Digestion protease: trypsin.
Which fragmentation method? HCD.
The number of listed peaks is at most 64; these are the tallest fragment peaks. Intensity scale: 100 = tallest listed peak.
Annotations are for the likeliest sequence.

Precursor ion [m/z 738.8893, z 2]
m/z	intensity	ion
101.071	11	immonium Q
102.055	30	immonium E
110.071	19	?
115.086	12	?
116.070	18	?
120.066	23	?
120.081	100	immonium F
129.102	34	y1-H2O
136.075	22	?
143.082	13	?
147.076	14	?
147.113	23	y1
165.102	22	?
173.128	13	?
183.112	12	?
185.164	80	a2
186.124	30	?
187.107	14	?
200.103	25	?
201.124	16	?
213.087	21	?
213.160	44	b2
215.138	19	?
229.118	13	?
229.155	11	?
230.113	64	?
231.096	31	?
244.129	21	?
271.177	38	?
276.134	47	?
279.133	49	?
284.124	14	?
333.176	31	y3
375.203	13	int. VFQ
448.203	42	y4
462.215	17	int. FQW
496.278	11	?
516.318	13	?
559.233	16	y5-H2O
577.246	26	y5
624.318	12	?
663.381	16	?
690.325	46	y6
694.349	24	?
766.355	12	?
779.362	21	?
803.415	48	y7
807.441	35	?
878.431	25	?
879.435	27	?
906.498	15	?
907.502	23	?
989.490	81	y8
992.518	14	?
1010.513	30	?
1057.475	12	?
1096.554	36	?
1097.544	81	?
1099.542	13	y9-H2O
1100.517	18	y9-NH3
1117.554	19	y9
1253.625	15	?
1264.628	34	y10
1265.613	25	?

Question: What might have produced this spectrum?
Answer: LVFQWLLEN(+0.98)GEK (99%)

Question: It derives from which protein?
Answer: Phage gp6-like head-tail connector protein (GXM18_09285, A0ABX6J6G8), residues 77 to 88.

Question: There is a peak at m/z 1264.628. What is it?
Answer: It is y10 at m/z 1264.628: the last 10 residues (FQWLLENGEK), charge 1+.